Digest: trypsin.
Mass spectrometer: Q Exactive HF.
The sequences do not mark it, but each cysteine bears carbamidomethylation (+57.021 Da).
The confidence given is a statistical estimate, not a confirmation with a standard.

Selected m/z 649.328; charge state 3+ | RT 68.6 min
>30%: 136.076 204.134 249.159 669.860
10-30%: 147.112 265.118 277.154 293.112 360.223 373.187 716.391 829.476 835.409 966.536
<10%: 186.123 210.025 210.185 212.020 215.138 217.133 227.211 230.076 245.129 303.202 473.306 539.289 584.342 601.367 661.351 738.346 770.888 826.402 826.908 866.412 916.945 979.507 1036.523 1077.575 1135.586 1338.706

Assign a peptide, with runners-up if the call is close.
IYESDPFQHLDQIGVGK
Posterior probability: 99%

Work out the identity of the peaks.
Imm-Y	136.076
a2	249.159
y12²⁺	669.860
y2	204.134
y4	360.223
y9	966.536
b2	277.154
int(PFQ)	373.187
int(YE-CO)	265.118
int(YE)	293.112
y7	716.391
y8	829.476
y15²⁺	835.409
y1	147.112
y15-H2O²⁺ M+1	826.908
y3	303.202
y2-H2O	186.123
y5	473.306
y6	601.367
int(PF)	245.129
y15-H2O²⁺	826.402
y14²⁺	770.888
y16²⁺	916.945
y12	1338.706
int(PF-CO)	217.133
y6-NH3	584.342
y12-NH3²⁺	661.351
y10-NH3²⁺	539.289
y10-NH3	1077.575